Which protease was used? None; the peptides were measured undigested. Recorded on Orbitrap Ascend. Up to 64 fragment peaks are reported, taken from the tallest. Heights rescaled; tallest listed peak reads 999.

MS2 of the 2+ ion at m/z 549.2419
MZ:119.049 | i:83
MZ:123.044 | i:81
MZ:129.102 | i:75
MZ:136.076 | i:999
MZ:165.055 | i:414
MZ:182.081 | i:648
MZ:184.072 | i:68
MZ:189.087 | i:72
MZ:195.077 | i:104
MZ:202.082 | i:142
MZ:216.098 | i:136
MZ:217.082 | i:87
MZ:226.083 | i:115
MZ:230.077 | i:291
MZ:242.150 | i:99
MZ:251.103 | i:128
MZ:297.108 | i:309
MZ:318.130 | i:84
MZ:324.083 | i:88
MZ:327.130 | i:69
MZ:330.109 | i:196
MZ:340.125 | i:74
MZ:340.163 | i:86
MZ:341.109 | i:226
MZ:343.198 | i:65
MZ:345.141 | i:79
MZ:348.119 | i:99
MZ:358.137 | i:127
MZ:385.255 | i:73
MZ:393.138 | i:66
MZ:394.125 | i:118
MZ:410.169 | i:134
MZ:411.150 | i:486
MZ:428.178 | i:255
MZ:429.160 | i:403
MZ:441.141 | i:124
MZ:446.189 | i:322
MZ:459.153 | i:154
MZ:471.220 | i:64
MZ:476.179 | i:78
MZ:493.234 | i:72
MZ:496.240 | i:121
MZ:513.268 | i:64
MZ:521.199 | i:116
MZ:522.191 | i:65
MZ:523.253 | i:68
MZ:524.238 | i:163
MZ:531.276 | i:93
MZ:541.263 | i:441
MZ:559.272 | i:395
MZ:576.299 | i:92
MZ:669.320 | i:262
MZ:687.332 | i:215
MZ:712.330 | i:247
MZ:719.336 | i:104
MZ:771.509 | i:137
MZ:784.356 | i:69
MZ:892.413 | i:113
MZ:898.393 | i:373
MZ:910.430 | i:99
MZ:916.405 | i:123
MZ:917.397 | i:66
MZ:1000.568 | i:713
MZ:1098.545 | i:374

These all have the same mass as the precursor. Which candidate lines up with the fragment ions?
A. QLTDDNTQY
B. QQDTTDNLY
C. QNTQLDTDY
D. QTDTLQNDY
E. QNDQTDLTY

The answer is D, QTDTLQNDY.

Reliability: very high
Peak assignments: 182.081: y_1 | 297.108: y_2 | 411.150: y_3 | 345.141: b_3 | 446.189: b_4 | 559.272: b_5 | 687.332: b_6 | 916.405: b_8 | 393.138: y_3-H2O | 394.125: y_3-NH3 | 521.199: y_4-H2O | 327.130: b_3-H2O | 428.178: b_4-H2O | 429.160: b_4-NH3 | 541.263: b_5-H2O | 669.320: b_6-H2O | 898.393: b_8-H2O | 531.276: a_5 | 189.087: int(TD-CO) | 202.082: int(ND-CO) | 217.082: int(TD) | 230.077: int(ND) | 242.150: int(LQ) | 318.130: int(TDT) | 343.198: int(TLQ) | 358.137: int(QND) | 471.220: int(LQND) | 136.076: imm Y